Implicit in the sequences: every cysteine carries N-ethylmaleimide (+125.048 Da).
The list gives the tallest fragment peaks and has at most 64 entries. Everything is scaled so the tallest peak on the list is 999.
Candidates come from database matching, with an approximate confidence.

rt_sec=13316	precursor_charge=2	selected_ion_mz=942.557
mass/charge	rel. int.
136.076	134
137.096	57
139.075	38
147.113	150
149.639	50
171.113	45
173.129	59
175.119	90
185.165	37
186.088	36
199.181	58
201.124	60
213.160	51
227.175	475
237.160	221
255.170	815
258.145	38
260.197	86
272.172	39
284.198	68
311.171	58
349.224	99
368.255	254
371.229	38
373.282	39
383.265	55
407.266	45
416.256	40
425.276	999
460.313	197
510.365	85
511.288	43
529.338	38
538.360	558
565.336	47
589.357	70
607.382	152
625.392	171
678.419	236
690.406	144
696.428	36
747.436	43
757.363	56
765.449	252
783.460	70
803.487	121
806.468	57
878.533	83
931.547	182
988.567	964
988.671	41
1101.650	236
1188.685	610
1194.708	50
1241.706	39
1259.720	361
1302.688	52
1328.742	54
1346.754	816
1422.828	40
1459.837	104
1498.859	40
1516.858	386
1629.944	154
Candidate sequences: {"[Acetyl]-VLLGLSASIGQLTESLIK": 0.85, "anything else": 0.15}
PTMs: acetylation on the N-terminus
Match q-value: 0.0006
Protein match: Tubulin-specific chaperone D (Tbcd, Q9VQ78)
Protein positions: 973-990
Species: Drosophila melanogaster
Observed mass: 1883.099 Da
Order not shown by the fragments: V1-L2
Annotation:
- y_1, 147.11
- y_2, 260.20
- y_3, 373.28
- y_4, 460.31
- y_5, 589.36
- y_6, 690.41
- y_7, 803.49
- y_8, 931.55
- y_9, 988.57
- y_10, 1101.65
- y_11, 1188.69
- y_12, 1259.72
- y_13, 1346.75
- y_14, 1459.84
- y_15, 1516.86
- y_16, 1629.94
- b_2, 255.17
- b_3, 368.26
- b_4, 425.28
- b_5, 538.36
- b_6, 625.39
- b_7, 696.43
- b_8, 783.46
- b_12, 1194.71
- y_12-H2O, 1241.71
- y_13-H2O, 1328.74
- y_15-H2O, 1498.86
- y_16-H2O(2+), 806.47
- b_2-H2O, 237.16
- b_4-H2O, 407.27
- b_6-H2O, 607.38
- b_7-H2O, 678.42
- b_8-H2O, 765.45
- b_9-H2O, 878.53
- a_2, 227.18
- a_5, 510.37
- int. LG, 171.11
- int. LS-CO, 173.13
- int. GQ, 186.09
- int. LS, 201.12
- int. GLS, 258.15
- int. LLG, 284.20
- int. LGLS, 371.23

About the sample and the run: Organism of origin: Drosophila melanogaster. Conditions of this sample: strain: S2R+; material: cells; genotype: control knockdown (lacZ dsRNA). The proteins underwent trypsin digestion. Precursors were fragmented using HCD; instrument: Q Exactive Plus.